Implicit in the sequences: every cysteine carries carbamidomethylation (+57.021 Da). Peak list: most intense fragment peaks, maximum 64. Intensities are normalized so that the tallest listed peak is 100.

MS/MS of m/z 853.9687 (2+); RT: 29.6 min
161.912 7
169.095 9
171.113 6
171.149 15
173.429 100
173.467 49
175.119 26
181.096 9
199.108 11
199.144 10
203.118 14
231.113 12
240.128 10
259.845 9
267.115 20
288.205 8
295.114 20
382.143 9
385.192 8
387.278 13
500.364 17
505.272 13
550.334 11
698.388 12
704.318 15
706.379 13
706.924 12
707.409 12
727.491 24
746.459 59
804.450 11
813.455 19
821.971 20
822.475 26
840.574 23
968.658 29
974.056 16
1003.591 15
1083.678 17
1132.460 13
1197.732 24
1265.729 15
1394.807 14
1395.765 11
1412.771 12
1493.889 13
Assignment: M[+15.9949]FSQNDKINILVIR
Probability: 99%
Formula: C75H127N21O22S | Calculated monoisotopic mass: 1705.9185 Da | Error: +2.5 ppm | Backbone bonds with an ion: 11 of 13 | Protein match: Heptosyltransferase (HMPREF0397_0069, D5RA34) | Organism: Fusobacterium nucleatum | Observed mass: 1705.923 Da
What each peak is: y1 175.119, b2-CH4SO 231.113, a2 267.115, y2 288.205, b2 295.114, b3 382.143, y3 387.278, y4 500.364, y12-NH3 2+ 698.388, y12 2+ 706.924, y6 727.491, precursor-CH4SO 2+ 821.971, precursor-CH4SO 2+ iso1 822.475, y7 840.574, y8 968.658, y9 1083.678, y10 1197.732, y12-H2O 1394.807

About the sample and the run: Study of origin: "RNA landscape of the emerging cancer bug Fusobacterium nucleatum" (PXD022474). The origin of the sample is Fusobacterium nucleatum subsp. nucleatum ATCC 23726. Sample conditions: strain: ATCC 23726. The digesting enzyme was trypsin. Peptides were fragmented with HCD and the spectra were recorded on Orbitrap Fusion.